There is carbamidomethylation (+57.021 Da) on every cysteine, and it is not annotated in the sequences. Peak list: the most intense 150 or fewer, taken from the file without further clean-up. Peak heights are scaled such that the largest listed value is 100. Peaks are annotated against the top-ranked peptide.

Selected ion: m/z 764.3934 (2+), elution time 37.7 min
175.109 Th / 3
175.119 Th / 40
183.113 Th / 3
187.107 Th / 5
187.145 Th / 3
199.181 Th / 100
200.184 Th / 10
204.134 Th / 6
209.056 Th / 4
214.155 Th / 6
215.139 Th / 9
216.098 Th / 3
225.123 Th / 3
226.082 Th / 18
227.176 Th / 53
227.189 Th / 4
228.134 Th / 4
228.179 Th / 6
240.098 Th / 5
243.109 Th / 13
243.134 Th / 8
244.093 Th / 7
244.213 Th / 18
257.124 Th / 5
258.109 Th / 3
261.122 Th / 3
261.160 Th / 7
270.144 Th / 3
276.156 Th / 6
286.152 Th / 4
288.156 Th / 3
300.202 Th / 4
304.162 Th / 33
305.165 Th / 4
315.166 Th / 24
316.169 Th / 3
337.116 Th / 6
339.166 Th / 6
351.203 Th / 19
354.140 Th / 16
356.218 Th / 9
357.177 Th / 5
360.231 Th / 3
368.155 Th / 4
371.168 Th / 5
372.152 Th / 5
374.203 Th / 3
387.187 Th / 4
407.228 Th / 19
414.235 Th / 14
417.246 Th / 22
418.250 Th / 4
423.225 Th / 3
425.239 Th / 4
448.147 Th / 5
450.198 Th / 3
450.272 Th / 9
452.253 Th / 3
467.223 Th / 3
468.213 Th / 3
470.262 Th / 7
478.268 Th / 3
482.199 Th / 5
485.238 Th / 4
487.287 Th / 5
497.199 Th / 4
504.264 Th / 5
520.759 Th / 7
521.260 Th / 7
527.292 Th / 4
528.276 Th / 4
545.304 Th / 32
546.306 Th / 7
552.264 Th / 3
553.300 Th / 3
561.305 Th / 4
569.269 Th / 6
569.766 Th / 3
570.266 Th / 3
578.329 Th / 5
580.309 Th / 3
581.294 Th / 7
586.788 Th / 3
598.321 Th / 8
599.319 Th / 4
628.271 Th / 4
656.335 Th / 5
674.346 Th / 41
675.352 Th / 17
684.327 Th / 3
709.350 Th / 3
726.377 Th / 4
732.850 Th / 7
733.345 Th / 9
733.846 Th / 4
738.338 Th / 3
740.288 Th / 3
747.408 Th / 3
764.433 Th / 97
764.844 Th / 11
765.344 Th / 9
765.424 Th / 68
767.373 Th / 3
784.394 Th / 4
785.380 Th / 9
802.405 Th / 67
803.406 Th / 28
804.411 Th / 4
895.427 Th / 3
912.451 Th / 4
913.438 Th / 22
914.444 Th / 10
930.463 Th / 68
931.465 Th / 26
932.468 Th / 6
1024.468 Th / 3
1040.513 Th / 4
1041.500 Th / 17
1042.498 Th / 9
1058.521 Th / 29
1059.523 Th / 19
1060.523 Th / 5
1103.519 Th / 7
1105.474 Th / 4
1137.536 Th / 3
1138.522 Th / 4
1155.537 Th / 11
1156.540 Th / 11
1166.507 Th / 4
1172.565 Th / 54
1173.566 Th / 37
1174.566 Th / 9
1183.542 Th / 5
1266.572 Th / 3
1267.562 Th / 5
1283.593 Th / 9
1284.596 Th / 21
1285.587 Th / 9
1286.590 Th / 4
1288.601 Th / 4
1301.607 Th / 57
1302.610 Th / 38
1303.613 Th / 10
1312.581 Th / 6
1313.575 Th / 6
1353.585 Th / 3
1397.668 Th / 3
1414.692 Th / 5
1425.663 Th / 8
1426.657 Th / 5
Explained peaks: 175.119 y1 +R, 304.162 y2 +E, 417.246 y3 +I, 545.304 y4 +Q, 674.346 y5 +E, 802.405 y6 +Q, 930.463 y7 +Q, 1058.521 y8 +Q, 1172.565 y9 +N, 586.788 y9^2, 1301.607 y10 +E, 1414.692 y11 +L, 227.176 b2 +LL, 356.218 b3 +E, 470.262 b4 +N, 598.321 b5 +Q, 726.377 b6 +Q, 286.152 y2-H2O, 527.292 y4-H2O, 528.276 y4-NH3, 656.335 y5-H2O, 784.394 y6-H2O, 785.380 y6-NH3, 912.451 y7-H2O, 913.438 y7-NH3, 1040.513 y8-H2O, 1041.500 y8-NH3, 520.759 y8-H2O^2, 1155.537 y9-NH3, 1283.593 y10-H2O, 1397.668 y11-NH3, 452.253 b4-H2O, 580.309 b5-H2O, 581.294 b5-NH3, 709.350 b6-NH3, 199.181 a2, 215.139 internal-LE-CO, 216.098 internal-EN-CO, 225.123 internal-LE-H2O, 226.082 internal-EN-H2O, 240.098 internal-QE-H2O, 243.109 internal-NQ, 243.134 internal-LE, 244.093 internal-EN, 257.124 internal-QQ, 258.109 internal-QE, 339.166 internal-LEN-H2O, 354.140 internal-ENQ-H2O, 357.177 internal-LEN, 371.168 internal-NQQ, 372.152 internal-ENQ, 485.238 internal-LENQ, 200.184 a2 M+1, 228.179 b2 M+1, 305.165 y2 M+1, 418.250 y3 M+1, 521.260 y8-H2O^2 M+1, 546.306 y4 M+1, 599.319 b5 M+1, 675.352 y5 M+1, 803.406 y6 M+1, 804.411 y6 M+2, 914.444 y7-NH3 M+1, 931.465 y7 M+1, 932.468 y7 M+2, 1042.498 y8-NH3 M+1, 1059.523 y8 M+1, 1060.523 y8 M+2, 1156.540 y9-NH3 M+1, 1173.566 y9 M+1, 1174.566 y9 M+2, 1302.610 y10 M+1, 1303.613 y10 M+2
Candidate peptides:
  LLENQQQEQIER (99%)
Modifications: none; Chemical formula: C63H106N20O24; Monoisotopic mass: 1526.7689 Da; Mass error: +2.2 ppm; Bonds covered: 11 of 11; From protein: Rap/Ran GTPase-activating protein, putative (EHI_100290, C4M0V0); Position in protein: 70-81; Organism: Entamoeba histolytica; Observed mass: 1526.772 Da; Order not fixed by the main ion series: none

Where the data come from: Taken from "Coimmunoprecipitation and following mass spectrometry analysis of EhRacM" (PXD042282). The sample material stems from Entamoeba histolytica HM-1:IMSS. Protein digestion was performed with trypsin. Data acquired on Orbitrap Fusion Lumos.